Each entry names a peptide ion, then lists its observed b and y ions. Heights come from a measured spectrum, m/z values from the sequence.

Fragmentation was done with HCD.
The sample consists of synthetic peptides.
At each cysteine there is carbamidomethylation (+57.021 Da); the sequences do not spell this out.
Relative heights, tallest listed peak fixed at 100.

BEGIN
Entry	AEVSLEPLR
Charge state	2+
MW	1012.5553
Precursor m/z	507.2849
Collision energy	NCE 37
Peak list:
942.5255   1% [y8]
813.4828   53% [y7]
714.4145   100% [y6]
627.3824   30% [y5]
514.2984   25% [y4]
387.1874   2% [b4]
385.2558   56% [y3]
300.1554   4% [b3]
288.2030   1% [y2]
201.0870   77% [b2]
175.1190   17% [y1]
END

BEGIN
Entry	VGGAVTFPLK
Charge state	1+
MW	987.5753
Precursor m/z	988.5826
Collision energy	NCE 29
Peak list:
842.4771   6% [b9]
832.4927   6% [y8]
775.4713   3% [y7]
729.3930   4% [b8]
704.4341   11% [y6]
632.3402   34% [b7]
605.3657   45% [y5]
504.3181   48% [y4]
485.2718   9% [b6]
384.2242   9% [b5]
357.2496   100% [y3]
285.1557   17% [b4]
260.1969   5% [y2]
147.1128   6% [y1]
END

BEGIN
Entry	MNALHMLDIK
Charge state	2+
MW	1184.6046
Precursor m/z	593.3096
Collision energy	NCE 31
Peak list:
1054.5714   14% [y9]
1039.5063   13% [b9]
940.5284   23% [y8]
926.4222   62% [b8]
869.4913   16% [y7]
811.3953   5% [b7]
756.4073   49% [y6]
698.3113   15% [b6]
619.3484   22% [y5]
567.2708   25% [b5]
527.7893   15% [y9(2+)]
488.3079   11% [y4]
470.7679   11% [y8(2+)]
378.7073   3% [y6(2+)]
375.2238   6% [y3]
317.1278   55% [b3]
260.1969   100% [y2]
246.0907   30% [b2]
147.1128   57% [y1]
END

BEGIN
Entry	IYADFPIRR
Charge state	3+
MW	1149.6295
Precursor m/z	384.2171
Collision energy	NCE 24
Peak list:
541.3569   2% [y4]
519.2800   100% [y8(2+)]
437.7483   70% [y7(2+)]
402.2298   5% [y6(2+)]
344.7163   60% [y5(2+)]
277.1547   4% [b2]
271.1821   3% [y4(2+)]
175.1190   4% [y1]
END

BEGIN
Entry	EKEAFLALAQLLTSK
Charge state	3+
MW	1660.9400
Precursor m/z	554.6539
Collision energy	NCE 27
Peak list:
1214.6780   2% [b11]
1101.5939   6% [b10]
973.5353   4% [b9]
944.5775   17% [y9]
902.4982   16% [b8]
873.5404   37% [y8]
789.4141   64% [b7]
760.4564   100% [y7]
718.3770   18% [b6]
689.4192   65% [y6]
607.8426   3% [b11(2+)]
605.2930   10% [b5]
561.3607   38% [y5]
551.3006   5% [b10(2+)]
487.2713   5% [b9(2+)]
472.7924   3% [y9(2+)]
458.2245   2% [b4]
451.7527   14% [b8(2+)]
448.2766   30% [y4]
437.2738   16% [y8(2+)]
395.2107   11% [b7(2+)]
380.7318   11% [y7(2+)]
359.6921   4% [b6(2+)]
345.2133   6% [y6(2+)]
335.1925   35% [y3]
258.1448   2% [b2]
234.1448   10% [y2]
147.1128   4% [y1]
END

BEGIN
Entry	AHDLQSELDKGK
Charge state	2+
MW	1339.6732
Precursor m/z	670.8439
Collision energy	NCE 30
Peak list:
1137.5535   7% [b10]
1132.5845   90% [y10]
1017.5575   28% [y9]
1009.4585   23% [b9]
904.4734   13% [y8]
894.4316   9% [b8]
781.3475   10% [b7]
776.4149   26% [y7]
689.3828   3% [y6]
652.3049   4% [b6]
635.3253   45% [y11(2+)]
597.7911   4% [b11(2+)]
566.7958   2% [y10(2+)]
565.2729   16% [b5]
560.3402   10% [y5]
447.2562   12% [y4]
437.2143   18% [b4]
332.2292   28% [y3]
324.1302   48% [b3]
209.1033   100% [b2]
204.1343   25% [y2]
147.1128   3% [y1]
END

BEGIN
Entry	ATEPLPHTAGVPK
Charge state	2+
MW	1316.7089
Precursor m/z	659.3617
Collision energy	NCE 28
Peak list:
1145.6313   6% [y11]
1074.5579   41% [b11]
1016.5887   69% [y10]
975.4894   4% [b10]
919.5359   8% [y9]
918.4680   3% [b9]
847.4308   2% [b8]
806.4519   85% [y8]
746.3832   2% [b7]
709.3992   5% [y7]
623.8431   7% [y12(2+)]
573.3193   10% [y11(2+)]
572.3402   7% [y6]
512.2715   11% [b5]
508.7980   100% [y10(2+)]
471.2926   4% [y5]
460.2716   1% [y9(2+)]
403.7296   43% [y8(2+)]
400.2554   3% [y4]
399.1874   10% [b4]
302.1347   6% [b3]
244.1656   73% [y2]
173.0921   10% [b2]
147.1128   8% [y1]
END

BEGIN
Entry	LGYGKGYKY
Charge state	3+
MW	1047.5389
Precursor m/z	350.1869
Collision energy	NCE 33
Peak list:
715.3774   83% [y6]
658.3559   15% [y5]
530.2609   46% [y4]
473.2395   11% [y3]
468.2347   15% [y8(2+)]
439.7240   17% [y7(2+)]
358.1923   28% [y6(2+)]
329.6816   7% [y5(2+)]
310.1761   85% [y2]
182.0812   100% [y1]
171.1128   13% [b2]
END

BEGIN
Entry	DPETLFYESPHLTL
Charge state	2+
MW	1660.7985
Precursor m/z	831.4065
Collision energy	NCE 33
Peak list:
1449.7261   3% [y12]
1320.6835   14% [y11]
1219.6357   21% [y10]
1106.5516   61% [y9]
959.4833   49% [y8]
866.3931   8% [b7]
796.4199   23% [y7]
703.3297   30% [b6]
667.3774   34% [y6]
658.7933   4% [b11(2+)]
580.3453   100% [y5]
556.2613   42% [b5]
483.2926   32% [y4]
443.1772   90% [b4]
346.2336   1% [y3]
342.1296   93% [b3]
233.1496   8% [y2]
213.0870   80% [b2]
132.1019   6% [y1]
END

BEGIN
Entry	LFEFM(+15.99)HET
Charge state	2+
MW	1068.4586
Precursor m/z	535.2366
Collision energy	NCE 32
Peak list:
956.3818   50% [y7]
809.3134   100% [y6]
680.2708   48% [y5]
533.2025   41% [y4]
478.6945   8% [y7(2+)]
390.2024   9% [b3]
386.1670   82% [y3]
267.1049   22% [y4(2+)]
261.1598   59% [b2]
120.0655   13% [y1]
END

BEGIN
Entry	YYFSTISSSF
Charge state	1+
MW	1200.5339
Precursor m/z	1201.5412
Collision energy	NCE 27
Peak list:
1036.4622   2% [b9]
949.4302   3% [b8]
875.4146   8% [y8]
862.3981   13% [b7]
775.3661   20% [b6]
728.3461   6% [y7]
662.2820   27% [b5]
641.3141   10% [y6]
561.2344   32% [b4]
540.2664   15% [y5]
474.2024   87% [b3]
427.1823   15% [y4]
340.1503   7% [y3]
327.1339   100% [b2]
253.1183   12% [y2]
166.0863   2% [y1]
END

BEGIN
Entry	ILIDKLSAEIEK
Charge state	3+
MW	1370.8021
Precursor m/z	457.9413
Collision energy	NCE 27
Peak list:
1032.5571   7% [y9]
917.5302   5% [y8]
789.4352   17% [y7]
676.3512   23% [y6]
629.8663   64% [y11(2+)]
589.3192   5% [y5]
583.3813   2% [b5]
573.3243   100% [y10(2+)]
518.2820   3% [y4]
516.7822   29% [y9(2+)]
459.2687   25% [y8(2+)]
389.2395   5% [y3]
276.1554   5% [y2]
227.1754   26% [b2]
147.1128   7% [y1]
END